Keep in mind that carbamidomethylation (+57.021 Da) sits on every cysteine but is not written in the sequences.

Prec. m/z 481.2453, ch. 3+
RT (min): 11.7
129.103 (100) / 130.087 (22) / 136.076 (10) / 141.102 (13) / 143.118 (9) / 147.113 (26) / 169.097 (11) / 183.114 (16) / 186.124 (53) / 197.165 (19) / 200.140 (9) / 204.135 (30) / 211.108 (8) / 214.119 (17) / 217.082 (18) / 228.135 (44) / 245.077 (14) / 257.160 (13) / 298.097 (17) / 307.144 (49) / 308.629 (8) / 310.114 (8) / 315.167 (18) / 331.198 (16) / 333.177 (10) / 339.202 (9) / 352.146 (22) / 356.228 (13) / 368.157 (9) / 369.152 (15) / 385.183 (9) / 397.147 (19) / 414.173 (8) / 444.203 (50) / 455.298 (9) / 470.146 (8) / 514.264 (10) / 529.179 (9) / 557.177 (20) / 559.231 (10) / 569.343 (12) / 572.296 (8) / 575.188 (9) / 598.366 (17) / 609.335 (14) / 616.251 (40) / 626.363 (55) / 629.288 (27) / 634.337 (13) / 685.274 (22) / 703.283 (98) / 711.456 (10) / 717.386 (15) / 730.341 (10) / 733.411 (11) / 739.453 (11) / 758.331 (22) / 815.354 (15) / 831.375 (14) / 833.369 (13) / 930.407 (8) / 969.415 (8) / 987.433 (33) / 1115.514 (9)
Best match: KINVGGGLSGDHCK
Confidence: confident
Modifications: only the fixed ones | Intensity explained: 66% | Bond coverage: 11 of 13 | Source protein: Complement component C8 alpha chain (C8A, P07357) | Position in protein: 387-400 | Taxon: Homo sapiens | Cleavage: one end was not made by the enzyme
Fragment annotation:
129.103 (100) [y1-H2O] / 130.087 (22) [y1-NH3] / 136.076 (10) [unassigned] / 141.102 (13) [unassigned] / 143.118 (9) [unassigned] / 147.113 (26) [y1] / 169.097 (11) [unassigned] / 183.114 (16) [unassigned] / 186.124 (53) [internal-NV-CO] / 197.165 (19) [unassigned] / 200.140 (9) [internal-IN-CO] / 204.135 (30) [unassigned] / 211.108 (8) [unassigned] / 214.119 (17) [internal-NV] / 217.082 (18) [unassigned] / 228.135 (44) [internal-IN] / 245.077 (14) [unassigned] / 257.160 (13) [unassigned] / 298.097 (17) [internal-HC] / 307.144 (49) [y2] / 308.629 (8) [y5²⁺] / 310.114 (8) [internal-GDH] / 315.167 (18) [internal-GGLS] / 331.198 (16) [unassigned] / 333.177 (10) [unassigned] / 339.202 (9) [b3-NH3] / 352.146 (22) [y6²⁺] / 356.228 (13) [b3] / 368.157 (9) [unassigned] / 369.152 (15) [unassigned] / 385.183 (9) [unassigned] / 397.147 (19) [internal-SGDH] / 414.173 (8) [unassigned] / 444.203 (50) [y3] / 455.298 (9) [b4] / 470.146 (8) [internal-GDHC] / 514.264 (10) [unassigned] / 529.179 (9) [unassigned] / 557.177 (20) [unassigned] / 559.231 (10) [y4] / 569.343 (12) [b6] / 572.296 (8) [unassigned] / 575.188 (9) [unassigned] / 598.366 (17) [a7] / 609.335 (14) [b7-NH3] / 616.251 (40) [y5] / 626.363 (55) [b7] / 629.288 (27) [unassigned] / 634.337 (13) [unassigned] / 685.274 (22) [y6-H2O] / 703.283 (98) [y6] / 711.456 (10) [a8] / 717.386 (15) [unassigned] / 730.341 (10) [unassigned] / 733.411 (11) [unassigned] / 739.453 (11) [b8] / 758.331 (22) [unassigned] / 815.354 (15) [unassigned] / 831.375 (14) [unassigned] / 833.369 (13) [unassigned] / 930.407 (8) [y9] / 969.415 (8) [y10-H2O] / 987.433 (33) [y10] / 1115.514 (9) [unassigned]

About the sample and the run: Organism(s): Homo sapiens. The sample: material: serum; clinical group: HLA-conferred type 1 diabetes risk. Digest: trypsin. The instrument in this experiment was Q Exactive HF; ions were fragmented by HCD.